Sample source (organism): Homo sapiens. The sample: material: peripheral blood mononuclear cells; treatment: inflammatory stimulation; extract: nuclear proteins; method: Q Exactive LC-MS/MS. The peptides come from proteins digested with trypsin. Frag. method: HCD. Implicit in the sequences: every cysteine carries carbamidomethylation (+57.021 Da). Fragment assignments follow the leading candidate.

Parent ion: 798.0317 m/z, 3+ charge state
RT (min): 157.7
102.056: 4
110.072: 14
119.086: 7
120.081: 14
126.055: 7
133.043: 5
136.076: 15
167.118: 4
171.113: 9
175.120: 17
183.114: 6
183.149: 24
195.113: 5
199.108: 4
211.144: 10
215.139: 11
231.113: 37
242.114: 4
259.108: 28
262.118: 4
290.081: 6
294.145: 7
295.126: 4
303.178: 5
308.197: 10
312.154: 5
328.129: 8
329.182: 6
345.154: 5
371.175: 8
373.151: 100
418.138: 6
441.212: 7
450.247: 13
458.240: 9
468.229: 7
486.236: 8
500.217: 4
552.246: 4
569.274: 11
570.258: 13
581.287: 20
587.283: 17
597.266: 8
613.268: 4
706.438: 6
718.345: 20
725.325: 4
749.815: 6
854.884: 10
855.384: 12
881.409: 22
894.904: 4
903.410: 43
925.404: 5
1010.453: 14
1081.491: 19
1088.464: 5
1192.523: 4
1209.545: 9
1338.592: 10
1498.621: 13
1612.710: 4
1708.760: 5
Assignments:
175.120 → y1
303.178 → y2
450.247 → y3
581.287 → y4
718.345 → y5
881.409 → y6
441.212 → y6^2
1010.453 → y7
1081.491 → y8
1209.545 → y9
1338.592 → y10
1498.621 → y11
749.815 → y11^2
1708.760 → y13
854.884 → y13^2
903.410 → y14^2
259.108 → b2
373.151 → b3
486.236 → b4
587.283 → b5
1192.523 → y9-NH3
894.904 → y14-NH3^2
468.229 → b4-H2O
569.274 → b5-H2O
570.258 → b5-NH3
231.113 → a2
345.154 → a3
458.240 → a4
167.118 → int. PP-CO
171.113 → int. TP-CO
183.149 → int. PI-CO
195.113 → int. PP
199.108 → int. TP
211.144 → int. PI
215.139 → int. LT
262.118 → int. FN
290.081 → int. CE
308.197 → int. PPI
329.182 → int. NLT
371.175 → int. PIC
418.138 → int. CEQ
500.217 → int. PICE
725.325 → int. PPICEQ
102.056 → imm(E)
110.072 → imm(H)
120.081 → imm(F)
133.043 → imm(C(cam))
136.076 → imm(Y)
855.384 → y13^2 isotope
Best match: [Gln->pyro-Glu]-QFNLTPPICEQAEYHMFQR, confident, 99%
Formula: C107H154N28O31S2
Monoisotopic mass: 2391.0776 Da
Error: -1.8 ppm
Share of listed intensity explained: 89%
Backbone bonds with an ion: 16 of 18
Protein match: Voltage-gated potassium channel subunit beta-2 (KCNAB2, Q13303)
Protein positions: 204-222
Neutral mass: 2391.073 Da
Order not fixed by the main ion series: Q1-F2, P7-I8